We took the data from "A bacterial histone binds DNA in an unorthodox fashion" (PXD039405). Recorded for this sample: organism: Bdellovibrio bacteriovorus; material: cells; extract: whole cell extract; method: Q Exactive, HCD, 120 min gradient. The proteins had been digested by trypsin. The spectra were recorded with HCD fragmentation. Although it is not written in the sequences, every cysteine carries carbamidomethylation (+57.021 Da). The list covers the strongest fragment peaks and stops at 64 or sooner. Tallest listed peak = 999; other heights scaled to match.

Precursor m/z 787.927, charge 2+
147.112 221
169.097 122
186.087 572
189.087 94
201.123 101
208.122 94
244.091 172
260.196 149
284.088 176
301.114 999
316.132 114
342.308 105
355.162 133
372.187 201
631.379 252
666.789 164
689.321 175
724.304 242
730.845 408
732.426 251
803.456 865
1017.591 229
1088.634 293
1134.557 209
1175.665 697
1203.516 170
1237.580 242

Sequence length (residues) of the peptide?
It contains 16 residues.

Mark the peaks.
147.112 is y1, 260.196 is y2, 631.379 is y6, 732.426 is y7, 803.456 is y8, 1017.591 is y10, 1088.634 is y11, 1175.665 is y12, 186.087 is b2, 301.114 is b3, 284.088 is b3-NH3, 189.087 is int TS, 244.091 is int QD, 372.187 is int SGQV

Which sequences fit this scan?
  GQDVSATLATSGQVLK	99%

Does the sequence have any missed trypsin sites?
No site was missed.

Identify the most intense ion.
What appears at m/z 301.114 is b3, namely the first 3 residues (GQD), charge 1+.